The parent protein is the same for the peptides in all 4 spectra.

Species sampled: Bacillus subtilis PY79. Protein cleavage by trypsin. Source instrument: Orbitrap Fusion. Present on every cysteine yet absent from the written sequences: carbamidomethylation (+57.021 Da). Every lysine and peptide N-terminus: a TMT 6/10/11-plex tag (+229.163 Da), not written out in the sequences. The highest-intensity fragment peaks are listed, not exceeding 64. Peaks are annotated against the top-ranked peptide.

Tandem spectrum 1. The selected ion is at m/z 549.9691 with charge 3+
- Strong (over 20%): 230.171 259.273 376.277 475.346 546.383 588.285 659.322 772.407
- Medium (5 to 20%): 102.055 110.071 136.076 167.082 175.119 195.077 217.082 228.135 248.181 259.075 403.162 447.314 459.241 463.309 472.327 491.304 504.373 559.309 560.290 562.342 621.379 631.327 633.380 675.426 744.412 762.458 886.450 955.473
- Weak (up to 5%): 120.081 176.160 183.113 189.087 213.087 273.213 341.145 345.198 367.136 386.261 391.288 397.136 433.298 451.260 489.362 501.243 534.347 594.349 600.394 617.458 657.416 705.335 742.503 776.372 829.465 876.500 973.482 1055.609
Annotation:
- y1 +K, 376.277
- y2 +V, 475.346
- y3 +A, 546.383
- y4 +E, 675.426
- y5 +S, 762.458
- y6 +N, 876.500
- b1 +D, 345.198
- b2 +N, 459.241
- b3 +E, 588.285
- b4 +A, 659.322
- b5 +L, 772.407
- b6 +N, 886.450
- b7 +S, 973.482
- y4-H2O, 657.416
- b7-H2O, 955.473
- a3, 560.290
- a4, 631.327
- a5, 744.412
- int(SE-CO), 189.087
- int(SE), 217.082
- int(LN), 228.135
- immonium E, 102.055
- intact tag, 230.171
Best candidate: DNEALNSEAVK (99%)

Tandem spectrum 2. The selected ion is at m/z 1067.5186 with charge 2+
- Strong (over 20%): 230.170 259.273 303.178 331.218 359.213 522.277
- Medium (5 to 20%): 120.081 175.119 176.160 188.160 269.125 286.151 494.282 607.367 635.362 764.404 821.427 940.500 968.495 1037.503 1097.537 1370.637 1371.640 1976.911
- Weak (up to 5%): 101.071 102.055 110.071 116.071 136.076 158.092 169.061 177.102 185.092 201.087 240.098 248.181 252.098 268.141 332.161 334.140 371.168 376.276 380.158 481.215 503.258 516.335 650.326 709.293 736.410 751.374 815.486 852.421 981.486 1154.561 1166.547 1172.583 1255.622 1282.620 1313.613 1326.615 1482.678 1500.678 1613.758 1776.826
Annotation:
- y1 +R, 175.119
- y2 +Q, 303.178
- y4 +AE, 503.258
- y5 +F, 650.326
- y6 +T, 751.374
- y7 +T, 852.421
- y9 +GQ, 1037.503
- y10 +E, 1166.547
- y11 +F, 1313.613
- y12 +G, 1370.637
- b1 +E, 359.213
- b2 +Y, 522.277
- b3 +L, 635.362
- b4 +E, 764.404
- b5 +G, 821.427
- b6 +F, 968.495
- b7 +E, 1097.537
- b8 +G, 1154.561
- b9 +Q, 1282.620
- y1-NH3, 158.092
- y2-NH3, 286.151
- b12-H2O, 1613.758
- a1, 331.218
- a2, 494.282
- a3, 607.367
- a4, 736.410
- a6, 940.500
- int(AE), 201.087
- int(EGF), 334.140
- immonium Q, 101.071
- immonium E, 102.055
- immonium F, 120.081
- immonium Y, 136.076
- intact tag, 230.170
- y12 isotope, 1371.640
Best candidate: EYLEGFEGQTTFAEQR (99%)

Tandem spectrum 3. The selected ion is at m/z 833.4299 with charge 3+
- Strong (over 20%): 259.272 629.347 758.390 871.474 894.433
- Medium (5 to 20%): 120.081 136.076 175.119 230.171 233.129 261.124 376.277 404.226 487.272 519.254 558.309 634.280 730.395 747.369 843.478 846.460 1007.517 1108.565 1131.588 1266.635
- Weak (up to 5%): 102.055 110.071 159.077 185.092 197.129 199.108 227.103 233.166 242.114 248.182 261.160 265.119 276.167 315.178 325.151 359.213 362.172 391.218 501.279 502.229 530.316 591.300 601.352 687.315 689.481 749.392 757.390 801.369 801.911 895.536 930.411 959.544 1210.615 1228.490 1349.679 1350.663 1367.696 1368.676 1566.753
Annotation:
- y1 +R, 175.119
- y2 +T, 276.167
- y3 +Q, 404.226
- y4 +D, 519.254
- y5 +D, 634.280
- y6 +I, 747.369
- y7 +F, 894.433
- y8 +L, 1007.517
- y9 +T, 1108.565
- y11 +GT, 1266.635
- b1 +E, 359.213
- b2 +Q, 487.272
- b3 +A, 558.309
- b4 +A, 629.347
- b5 +E, 758.390
- b6 +L, 871.474
- b8 +PY, 1131.588
- y4-NH3, 502.229
- y12-H2O, 1349.679
- y12-NH3, 1350.663
- a3, 530.316
- a4, 601.352
- a5, 730.395
- a6, 843.478
- int(TG), 159.077
- int(PY-CO), 233.129
- int(LF-CO), 233.166
- int(PY), 261.124
- int(LF), 261.160
- int(YT), 265.119
- int(PYT), 362.172
- immonium E, 102.055
- immonium F, 120.081
- immonium Y, 136.076
- intact tag, 230.171
Best candidate: EQAAELPYTGTTLFIDDQTR (90%)
Looks chimeric with: M[+15.9949]VDGVVLVVDAYEGCM[+15.9949]PQTR, 3+, precursor 834.08. Ions: y4 501.279, b3 591.300, b6 846.460, b7 959.544

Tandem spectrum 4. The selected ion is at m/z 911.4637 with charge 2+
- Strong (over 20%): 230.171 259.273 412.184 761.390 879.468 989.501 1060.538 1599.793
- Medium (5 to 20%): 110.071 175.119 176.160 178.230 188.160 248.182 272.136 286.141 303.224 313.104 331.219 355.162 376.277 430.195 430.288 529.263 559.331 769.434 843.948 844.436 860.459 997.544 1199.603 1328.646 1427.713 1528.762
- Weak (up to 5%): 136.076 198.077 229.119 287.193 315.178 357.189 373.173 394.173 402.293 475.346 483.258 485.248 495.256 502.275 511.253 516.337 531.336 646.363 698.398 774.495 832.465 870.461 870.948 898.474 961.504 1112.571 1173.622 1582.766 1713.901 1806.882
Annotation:
- y1 +R, 175.119
- y4 +NVN, 502.275
- b1 +T, 331.219
- b2 +V, 430.288
- b3 +E, 559.331
- b4 +S, 646.363
- b5 +D, 761.390
- b6 +V, 860.459
- b7 +E, 989.501
- b8 +A, 1060.538
- b9 +L, 1173.622
- y2-NH3, 272.136
- y4-NH3, 485.248
- y6-CH4SO, 698.398
- y7-CH4SO, 769.434
- y8-CH4SO, 898.474
- y9-CH4SO, 997.544
- y10-CH4SO, 1112.571
- y11-CH4SO, 1199.603
- y12-CH4SO, 1328.646
- y13-CH4SO, 1427.713
- a1, 303.224
- a2, 402.293
- a3, 531.336
- a6, 832.465
- a7, 961.504
- parent-CH4SO^2+, 879.468
- intact tag, 230.171
Best candidate: TVESDVEALM[+15.9949]NVNR (99%)

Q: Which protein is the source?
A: Surfactin synthase subunit 3 (srfAC, Q08787).

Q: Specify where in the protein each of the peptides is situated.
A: EYLEGFEGQTTFAEQR (204-219), EQAAELPYTGTTLFIDDQTR (573-592), TVESDVEALMNVNR (1161-1174), DNEALNSEAVK (1175-1185).

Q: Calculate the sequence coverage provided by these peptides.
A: 5% of the protein: 61 of 1275 residues.